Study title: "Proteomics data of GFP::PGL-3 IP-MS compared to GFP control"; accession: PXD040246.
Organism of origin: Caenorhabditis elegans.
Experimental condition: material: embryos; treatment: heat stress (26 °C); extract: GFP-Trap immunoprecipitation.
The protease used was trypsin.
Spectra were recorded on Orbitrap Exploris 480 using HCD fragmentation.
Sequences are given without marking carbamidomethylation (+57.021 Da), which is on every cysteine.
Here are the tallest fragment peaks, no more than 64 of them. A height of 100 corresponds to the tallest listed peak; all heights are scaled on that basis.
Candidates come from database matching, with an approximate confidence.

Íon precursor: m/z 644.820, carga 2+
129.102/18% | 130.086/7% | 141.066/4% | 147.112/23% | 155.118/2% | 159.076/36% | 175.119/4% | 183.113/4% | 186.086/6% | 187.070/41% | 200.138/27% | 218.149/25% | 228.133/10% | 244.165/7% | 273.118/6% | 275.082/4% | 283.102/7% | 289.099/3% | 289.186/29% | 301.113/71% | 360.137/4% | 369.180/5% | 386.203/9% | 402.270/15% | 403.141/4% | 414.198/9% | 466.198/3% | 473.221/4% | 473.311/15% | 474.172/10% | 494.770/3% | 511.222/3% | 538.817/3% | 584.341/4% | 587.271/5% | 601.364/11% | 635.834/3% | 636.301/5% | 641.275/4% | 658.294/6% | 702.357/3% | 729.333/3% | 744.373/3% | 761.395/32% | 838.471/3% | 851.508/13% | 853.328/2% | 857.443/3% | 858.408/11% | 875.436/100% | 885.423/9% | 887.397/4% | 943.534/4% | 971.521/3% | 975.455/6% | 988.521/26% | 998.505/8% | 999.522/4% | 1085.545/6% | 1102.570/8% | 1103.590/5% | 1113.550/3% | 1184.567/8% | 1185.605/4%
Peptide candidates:
1. DANINCQALAAK, 99%
Monoisotopic mass: 1287.6241 Da | Intensity explained: 79% | Backbone bonds with an ion: 10 of 11 | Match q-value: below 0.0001 | Protein: Zygote defective protein 9 (zyg-9, G5EEM5) | Measured neutral mass: 1287.625 Da | Stretches of unproven order: D1-A2
Annotated peaks: 147.112: y1, 218.149: y2, 289.186: y3, 402.270: y4, 473.311: y5, 601.364: y6, 761.395: y7, 875.436: y8, 988.521: y9, 1102.570: y10, 187.070: b2, 301.113: b3, 414.198: b4, 129.102: y1-H2O, 130.086: y1-NH3, 200.138: y2-H2O, 584.341: y6-NH3, 744.373: y7-NH3, 858.408: y8-NH3, 1085.545: y10-NH3, 283.102: b3-H2O, 159.076: a2, 273.118: a3, 386.203: a4, 636.301: precursor-NH3²⁺, 186.086: int AN, 228.133: int NI, 275.082: int NC, 403.141: int NCQ, 474.172: int NCQA